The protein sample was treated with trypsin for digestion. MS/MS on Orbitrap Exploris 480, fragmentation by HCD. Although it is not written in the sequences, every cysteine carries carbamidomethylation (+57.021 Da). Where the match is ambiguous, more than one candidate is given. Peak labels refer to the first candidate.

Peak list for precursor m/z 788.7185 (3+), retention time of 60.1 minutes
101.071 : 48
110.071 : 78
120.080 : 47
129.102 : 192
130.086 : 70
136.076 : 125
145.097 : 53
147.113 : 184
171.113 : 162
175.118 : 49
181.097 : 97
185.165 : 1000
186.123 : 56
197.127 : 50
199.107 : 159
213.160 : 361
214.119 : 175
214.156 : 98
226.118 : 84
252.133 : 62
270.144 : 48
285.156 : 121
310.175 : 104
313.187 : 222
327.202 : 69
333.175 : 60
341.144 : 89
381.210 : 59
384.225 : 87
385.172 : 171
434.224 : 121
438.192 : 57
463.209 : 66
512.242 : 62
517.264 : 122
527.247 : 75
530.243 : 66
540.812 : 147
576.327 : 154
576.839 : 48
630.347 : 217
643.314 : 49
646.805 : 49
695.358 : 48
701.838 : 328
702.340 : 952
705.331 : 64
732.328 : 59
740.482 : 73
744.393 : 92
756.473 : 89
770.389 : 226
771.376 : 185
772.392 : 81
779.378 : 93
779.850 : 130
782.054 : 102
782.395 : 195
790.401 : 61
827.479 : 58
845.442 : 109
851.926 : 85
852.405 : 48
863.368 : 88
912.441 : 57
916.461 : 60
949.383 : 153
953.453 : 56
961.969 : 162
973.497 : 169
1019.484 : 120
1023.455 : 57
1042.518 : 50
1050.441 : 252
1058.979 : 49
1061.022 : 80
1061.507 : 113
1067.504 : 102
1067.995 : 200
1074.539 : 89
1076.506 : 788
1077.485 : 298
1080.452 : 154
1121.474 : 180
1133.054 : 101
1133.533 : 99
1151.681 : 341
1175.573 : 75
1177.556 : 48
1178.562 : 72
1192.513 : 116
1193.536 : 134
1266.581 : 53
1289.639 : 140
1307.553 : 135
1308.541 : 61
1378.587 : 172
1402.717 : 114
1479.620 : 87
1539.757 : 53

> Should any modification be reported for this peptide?
The answer is yes: deamidation on N4.

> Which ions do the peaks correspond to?
147.113 -> y1 | 333.175 -> y3 | 434.224 -> y4 | 630.347 -> y6 | 744.393 -> y7 | 845.442 -> y8 | 916.461 -> y9 | 973.497 -> y10 | 1074.539 -> y11 | 1175.573 -> y12 | 1289.639 -> y13 | 1402.717 -> y14 | 1539.757 -> y15 | 770.389 -> y15 2+ | 851.926 -> y16 2+ | 961.969 -> y18 2+ | 1019.484 -> y19 2+ | 1076.506 -> y20 2+ | 1133.054 -> y21 2+ | 213.160 -> b2 | 327.202 -> b3 | 129.102 -> y1-H2O | 130.086 -> y1-NH3 | 953.453 -> y18-NH3 2+ | 1067.504 -> y20-H2O 2+ | 1067.995 -> y20-NH3 2+ | 310.175 -> b3-NH3 | 185.165 -> a2 | 110.071 -> H immonium | 136.076 -> Y immonium

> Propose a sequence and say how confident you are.
VINN(deam)GYYHLNTTGATNPVTGEK (very high)